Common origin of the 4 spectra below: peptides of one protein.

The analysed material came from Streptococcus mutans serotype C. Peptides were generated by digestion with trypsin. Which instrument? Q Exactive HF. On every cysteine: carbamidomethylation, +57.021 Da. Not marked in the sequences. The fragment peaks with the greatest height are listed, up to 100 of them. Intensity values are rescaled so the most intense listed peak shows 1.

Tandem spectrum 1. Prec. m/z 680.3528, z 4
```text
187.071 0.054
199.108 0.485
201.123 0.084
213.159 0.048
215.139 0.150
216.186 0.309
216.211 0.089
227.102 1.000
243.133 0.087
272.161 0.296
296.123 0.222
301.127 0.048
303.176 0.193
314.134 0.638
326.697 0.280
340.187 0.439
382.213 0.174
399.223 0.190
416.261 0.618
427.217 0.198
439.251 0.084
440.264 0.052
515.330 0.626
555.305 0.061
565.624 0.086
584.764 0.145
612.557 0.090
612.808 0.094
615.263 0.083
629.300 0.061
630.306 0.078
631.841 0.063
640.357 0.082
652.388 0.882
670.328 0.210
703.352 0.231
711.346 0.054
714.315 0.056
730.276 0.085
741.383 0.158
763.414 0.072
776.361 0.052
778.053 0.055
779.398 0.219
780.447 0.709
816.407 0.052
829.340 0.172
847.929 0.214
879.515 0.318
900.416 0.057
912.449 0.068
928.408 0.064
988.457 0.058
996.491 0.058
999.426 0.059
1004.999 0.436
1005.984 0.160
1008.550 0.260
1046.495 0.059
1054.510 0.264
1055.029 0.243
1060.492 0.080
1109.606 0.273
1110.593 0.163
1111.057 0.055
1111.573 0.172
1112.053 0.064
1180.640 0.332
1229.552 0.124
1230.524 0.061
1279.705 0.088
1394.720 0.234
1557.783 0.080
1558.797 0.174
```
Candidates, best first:
1. ALSPEIVGQEHYDVATEVQHVLQR (99%)
Peak identities:
227.102 PE internal
652.388 y5
780.447 y6
314.134 SPE internal
515.330 y4
416.261 y3
199.108 PE-CO internal
340.187 PEI internal
1004.999 y17^2
1180.640 y10
879.515 y7
272.161 b3
326.697 y5^2
1109.606 y9
1054.510 y18^2
1008.550 y8
1394.720 y12
703.352 y18^3
296.123 SPE-H2O internal
779.398 y13^2
847.929 y14^2
670.328 y17^3
427.217 LSPE internal
303.176 y2
399.223 EIVG internal
382.213 y6-NH3^2
215.139 EI-CO internal
612.808 y21^4 isotope
612.557 y21^4
1279.705 y11
243.133 EI internal
565.624 y14^3
201.123 LS internal
439.251 PEIV internal
640.357 y11^2
1557.783 y13
763.414 y6-NH3
912.449 y15^2
631.841 y11-NH3^2
555.305 y9^2
996.491 y17-NH3^2
1111.057 y19^2
711.346 b13-H2O^2
440.264 y7^2
816.407 y21^3
213.159 IV internal
301.127 HY internal

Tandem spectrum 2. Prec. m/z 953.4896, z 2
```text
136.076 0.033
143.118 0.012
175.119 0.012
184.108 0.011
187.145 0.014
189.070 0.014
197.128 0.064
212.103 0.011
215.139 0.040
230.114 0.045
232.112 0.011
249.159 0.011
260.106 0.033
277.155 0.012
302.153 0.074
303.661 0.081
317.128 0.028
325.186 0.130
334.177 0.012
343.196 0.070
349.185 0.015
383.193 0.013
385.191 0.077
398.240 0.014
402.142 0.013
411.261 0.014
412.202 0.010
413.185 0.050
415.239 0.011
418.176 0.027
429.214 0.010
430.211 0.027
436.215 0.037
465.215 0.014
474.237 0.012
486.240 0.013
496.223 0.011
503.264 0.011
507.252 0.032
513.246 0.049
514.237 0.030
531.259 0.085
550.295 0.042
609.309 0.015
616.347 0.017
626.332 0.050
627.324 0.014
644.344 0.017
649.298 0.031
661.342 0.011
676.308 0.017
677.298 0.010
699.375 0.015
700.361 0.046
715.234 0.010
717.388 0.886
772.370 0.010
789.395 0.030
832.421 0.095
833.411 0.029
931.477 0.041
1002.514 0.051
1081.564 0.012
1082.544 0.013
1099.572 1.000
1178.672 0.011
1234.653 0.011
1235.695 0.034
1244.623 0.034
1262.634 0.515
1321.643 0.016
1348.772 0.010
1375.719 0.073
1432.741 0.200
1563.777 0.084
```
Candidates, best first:
1. LTQMGIYPAVDPLASSSR (99%)
Peak identities:
1099.572 y11
717.388 y7
1262.634 y12
1432.741 y14
325.186 b3-H2O
832.421 y8
531.259 b5
1563.777 y15
302.153 MGI internal
1375.719 y13
343.196 b3
197.128 b2-H2O
1002.514 y10
626.332 b6-H2O
513.246 b5-H2O
700.361 y7-NH3
230.114 TQ internal
550.295 y11^2
931.477 y9
215.139 b2
436.215 y4
1244.623 y12-H2O
260.106 QM internal
136.076 immonium Y
507.252 y5
514.237 b5-NH3
789.395 b7-H2O
317.128 QMG internal
418.176 TQMG internal
430.211 QMGI internal
644.344 b6
616.347 a6
349.185 y3
699.375 y7-H2O
627.324 b6-NH3
465.215 MGIY internal
189.070 MG internal
187.145 a2
383.193 PAVD internal
1082.544 y11-NH3
1081.564 y11-H2O
175.119 y1
334.177 GIY internal
474.237 b4
277.155 IY internal
232.112 QM-CO internal
503.264 a5
212.103 TQ-H2O internal
249.159 IY-CO internal

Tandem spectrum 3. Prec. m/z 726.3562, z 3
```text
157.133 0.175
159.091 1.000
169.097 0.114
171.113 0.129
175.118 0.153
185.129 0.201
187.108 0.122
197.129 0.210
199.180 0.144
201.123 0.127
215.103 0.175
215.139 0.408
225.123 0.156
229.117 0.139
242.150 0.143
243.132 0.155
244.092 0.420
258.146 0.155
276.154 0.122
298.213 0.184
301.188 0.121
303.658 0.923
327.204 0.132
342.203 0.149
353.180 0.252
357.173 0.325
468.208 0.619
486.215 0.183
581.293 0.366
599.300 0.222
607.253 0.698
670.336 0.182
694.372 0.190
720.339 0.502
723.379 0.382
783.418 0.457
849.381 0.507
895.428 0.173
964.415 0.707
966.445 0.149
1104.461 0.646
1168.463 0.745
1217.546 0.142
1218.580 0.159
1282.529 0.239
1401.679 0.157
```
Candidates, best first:
1. ELQDIIAILGM(ox)DELSDEEK (99%)
Peak identities:
1168.463 y10
964.415 y8
607.253 y5
1104.461 y10-CH4SO
468.208 b4-H2O
849.381 y7
720.339 y6
783.418 b7
244.092 QD internal
215.139 a2
581.293 b5-H2O
357.173 LQD internal
353.180 b3-H2O
599.300 b5
185.129 IA internal
694.372 b6-H2O
298.213 IIA internal
486.215 b4
157.133 IA-CO internal
895.428 y16-NH3^2
225.123 b2-H2O
243.132 b2
258.146 y2-H2O
342.203 DII internal
242.150 LQ internal
1217.546 y11-CH4SO
229.117 DI internal
171.113 LG internal
201.123 LS internal
276.154 y2

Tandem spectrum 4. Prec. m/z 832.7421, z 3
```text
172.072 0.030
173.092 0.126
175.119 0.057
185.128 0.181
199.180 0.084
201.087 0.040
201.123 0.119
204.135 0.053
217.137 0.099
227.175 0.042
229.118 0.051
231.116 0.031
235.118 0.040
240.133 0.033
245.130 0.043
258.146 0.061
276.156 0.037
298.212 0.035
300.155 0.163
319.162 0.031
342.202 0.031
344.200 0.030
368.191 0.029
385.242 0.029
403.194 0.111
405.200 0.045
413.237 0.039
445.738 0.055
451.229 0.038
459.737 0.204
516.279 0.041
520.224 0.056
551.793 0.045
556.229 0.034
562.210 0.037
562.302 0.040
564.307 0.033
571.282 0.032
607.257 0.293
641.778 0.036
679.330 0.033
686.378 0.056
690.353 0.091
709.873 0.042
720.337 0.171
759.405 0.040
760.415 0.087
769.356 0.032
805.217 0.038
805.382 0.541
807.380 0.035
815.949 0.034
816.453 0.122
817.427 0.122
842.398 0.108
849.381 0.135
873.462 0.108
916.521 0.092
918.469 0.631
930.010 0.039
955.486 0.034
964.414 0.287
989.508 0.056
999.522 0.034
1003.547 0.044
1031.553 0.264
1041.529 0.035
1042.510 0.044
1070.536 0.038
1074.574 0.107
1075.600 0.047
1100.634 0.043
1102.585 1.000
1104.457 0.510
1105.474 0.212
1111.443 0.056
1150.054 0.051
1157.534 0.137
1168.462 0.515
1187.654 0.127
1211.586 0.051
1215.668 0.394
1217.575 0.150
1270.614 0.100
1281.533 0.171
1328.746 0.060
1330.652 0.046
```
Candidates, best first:
1. YRELQDIIAILGM(ox)DELSDEEK (99%)
Peak identities:
1102.585 b9
918.469 b7
805.382 b6
1168.462 y10
1215.668 b10
607.257 y5
964.414 y8
1031.553 b8
459.737 b7^2
185.128 IA internal
720.337 y6
1281.533 y11
849.381 y7
201.123 LS internal
403.194 b6^2
690.353 b5
199.180 II-CO internal
258.146 y2-H2O
1328.746 b11
520.224 y4
1111.443 y9
229.118 DI internal
405.200 y3
551.793 b9^2
227.175 II internal
516.279 b8^2
562.302 b4
413.237 DIIA internal
451.229 b7-NH3^2
276.156 y2
298.212 IIA internal
556.229 y9^2
342.202 DII internal

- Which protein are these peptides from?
  ATP synthase subunit beta (atpD, P95789).

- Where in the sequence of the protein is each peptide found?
  LTQMGIYPAVDPLASSSR (332-349), ALSPEIVGQEHYDVATEVQHVLQR (350-373), YRELQDIIAILGMDELSDEEK (374-394), ELQDIIAILGMDELSDEEK (376-394).

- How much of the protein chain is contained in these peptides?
  In residues: 63 of 468, or 13%.